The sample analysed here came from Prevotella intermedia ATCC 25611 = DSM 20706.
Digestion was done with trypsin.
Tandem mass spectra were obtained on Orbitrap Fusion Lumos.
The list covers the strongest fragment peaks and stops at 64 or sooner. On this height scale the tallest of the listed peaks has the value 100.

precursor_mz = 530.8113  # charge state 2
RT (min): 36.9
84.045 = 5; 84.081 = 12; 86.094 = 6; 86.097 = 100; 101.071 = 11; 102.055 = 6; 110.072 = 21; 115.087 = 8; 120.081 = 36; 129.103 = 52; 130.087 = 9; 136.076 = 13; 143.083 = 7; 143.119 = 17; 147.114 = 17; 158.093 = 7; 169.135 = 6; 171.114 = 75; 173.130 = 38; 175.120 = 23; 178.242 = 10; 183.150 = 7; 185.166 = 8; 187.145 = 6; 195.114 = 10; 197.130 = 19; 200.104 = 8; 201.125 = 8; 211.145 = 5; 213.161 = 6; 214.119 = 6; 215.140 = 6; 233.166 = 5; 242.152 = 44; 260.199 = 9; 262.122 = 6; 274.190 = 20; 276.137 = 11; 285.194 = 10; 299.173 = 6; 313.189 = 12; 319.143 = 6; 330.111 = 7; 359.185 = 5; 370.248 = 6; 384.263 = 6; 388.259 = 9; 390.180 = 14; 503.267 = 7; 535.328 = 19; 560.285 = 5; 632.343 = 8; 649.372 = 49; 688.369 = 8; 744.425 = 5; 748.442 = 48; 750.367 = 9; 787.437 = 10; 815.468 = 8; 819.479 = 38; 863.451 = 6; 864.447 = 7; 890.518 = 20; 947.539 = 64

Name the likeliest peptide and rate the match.
LGAAVNFQLK - near certain

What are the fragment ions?
immonium L/I 86.097
b2 171.114
y9 947.539
y1-H2O 129.103
y5 649.372
y6 748.442
b3 242.152
y7 819.479
immonium F 120.081
y8 890.518
y4 535.328
y1 147.114
a2 143.119
int NFQ 390.180
b4 313.189
immonium K-NH3 84.081
int FQ 276.137
immonium Q 101.071
a4 285.194
y2 260.199
y3 388.259
y1-NH3 130.087
int GAA 200.104
int AA-CO 115.087
y5-NH3 632.343
int NFQL 503.267
int AA 143.083
int NF 262.122
y3-H2O 370.248
int GAAV 299.173
int VN 214.119
immonium Q-NH3 84.045

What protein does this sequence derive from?
peptide chain release factor N(5)-glutamine methyltransferase (prmC, A0A2M8M8L2), residues 165 to 174; number of other genes with the same peptide: 1.

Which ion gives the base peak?
The ion immonium L/I gives the peak at m/z 86.097; it corresponds to the immonium ion of leucine or isoleucine.

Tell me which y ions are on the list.
y1, y2, y3, y4, y5, y6, y7, y8 and y9.

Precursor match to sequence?
The computed m/z is 530.8111; the error is therefore +0.3 ppm.